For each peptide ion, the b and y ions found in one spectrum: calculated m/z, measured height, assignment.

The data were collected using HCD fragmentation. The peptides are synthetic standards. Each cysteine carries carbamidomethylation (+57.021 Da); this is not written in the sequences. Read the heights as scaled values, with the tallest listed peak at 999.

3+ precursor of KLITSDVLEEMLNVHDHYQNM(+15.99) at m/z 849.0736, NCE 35
166.05 789 y1
242.19 368 b2
280.10 999 y2
355.27 526 b3
408.15 158 y3
435.77 26 b8^2
456.32 158 b4
480.69 53 y7^2
500.29 105 b9^2
543.35 79 b5
564.81 131 b10^2
571.22 131 y4
643.78 26 y10^2
658.38 263 b6
708.28 184 y5
757.45 500 b7
823.30 131 y6
870.53 342 b8
894.89 53 y14^2
919.47 105 b16^2
960.36 263 y7
988.00 79 b17^2
999.57 237 b9
1059.43 79 y8
1069.53 53 b18^2
1128.61 395 b10
1133.56 53 b19^2
1173.47 131 y9
1259.66 158 b11
1286.56 105 y10
1372.74 26 b12

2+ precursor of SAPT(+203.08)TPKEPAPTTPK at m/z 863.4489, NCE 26
244.17 400 y2
345.21 30 y3
543.31 100 y5
583.82 40 y11^2
711.40 210 y7
784.41 999 y13^2
1015.49 40 b8
1065.59 569 y10
1166.64 100 y11
1280.64 50 b11
1470.77 30 y12

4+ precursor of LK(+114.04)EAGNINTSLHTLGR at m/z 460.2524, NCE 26
175.12 30 y1
232.14 50 y2
243.14 30 b3^2
278.66 20 b4^2
292.17 80 y5^2
307.17 20 b5^2
345.22 40 y3
348.71 60 y6^2
356.23 70 b2
364.19 90 b6^2
371.21 20 y10^3
392.23 220 y7^2
420.73 60 b7^2
442.75 579 y8^2
446.27 180 y4
485.27 70 b3
499.77 999 y9^2
556.31 250 b4
575.64 60 y15^3
583.33 220 y5
613.33 210 b5
641.85 50 y12^2
696.42 80 y6
727.37 689 b6
783.45 130 y7
840.46 60 b7
884.49 20 y8

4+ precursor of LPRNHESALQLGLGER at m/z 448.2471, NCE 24
175.12 40 y1
237.64 50 y4^2
266.15 20 y5^2
304.16 20 y2
322.69 30 y6^2
361.18 509 y3
374.20 20 b6^2
382.87 70 b10^3
417.71 30 b7^2
420.57 20 b11^3
439.57 20 b12^3
453.23 330 b8^2
474.27 250 y4
496.28 40 b14^3
509.78 539 b9^2
531.29 619 y5
573.80 999 b10^2
630.35 70 b11^2
644.37 170 y6
658.86 300 b12^2
905.46 10 b8
1018.54 30 b9

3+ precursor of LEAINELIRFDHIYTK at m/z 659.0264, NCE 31
147.11 80 y1
243.13 440 b2
248.16 70 y2
314.17 140 b3
411.22 140 y3
524.31 30 y4
596.83 30 y9^2
653.37 40 y10^2
661.37 90 y5
670.34 30 b6
717.89 40 y11^2
726.39 20 b12^2
774.91 250 y12^2
831.45 180 y13^2
866.97 999 y14^2
931.49 370 y15^2

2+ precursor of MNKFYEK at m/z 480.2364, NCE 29
147.11 539 y1
246.09 320 b2
276.16 200 y2
357.69 90 y5^2
374.19 80 b3
414.72 609 y6^2
439.22 480 y3
521.25 160 b4
586.29 929 y4
684.32 80 b5
714.38 859 y5
813.36 120 b6
828.43 999 y6

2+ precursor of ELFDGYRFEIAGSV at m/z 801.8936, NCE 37
118.09 629 y1
205.12 939 y2
243.13 619 b2
262.14 160 y3
333.18 60 y4
390.20 60 b3
441.21 70 b7^2
579.27 50 b9^2
878.47 130 y8
881.42 210 b7
1028.48 250 b8
1041.54 80 y9
1098.56 619 y10
1157.53 999 b9
1213.58 380 y11
1270.61 210 b10
1341.65 110 b11
1360.65 400 y12
1398.67 130 b12

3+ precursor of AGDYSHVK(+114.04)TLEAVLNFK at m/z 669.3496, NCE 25
129.07 210 b2
147.11 140 y1
244.09 230 b3
261.16 130 y4^2
294.18 90 y2
407.16 70 b4
408.22 160 y3
467.27 50 y8^2
486.73 330 b8^2
494.19 30 b5
517.80 40 y9^2
521.31 330 y4
537.25 270 b9^2
593.80 519 b10^2
620.38 350 y5
631.25 50 b6
638.87 150 y10^2
658.32 500 b11^2
688.40 100 y11^2
691.41 829 y6
693.84 280 b12^2
730.32 240 b7
743.37 130 b13^2
756.93 130 y12^2
799.91 90 b14^2
800.45 430 y13^2
820.46 999 y7
881.98 340 y14^2
930.47 100 b16^2
933.54 220 y8
939.49 529 y15^2
968.00 460 y16^2
972.45 140 b8
1034.59 270 y9
1073.50 120 b9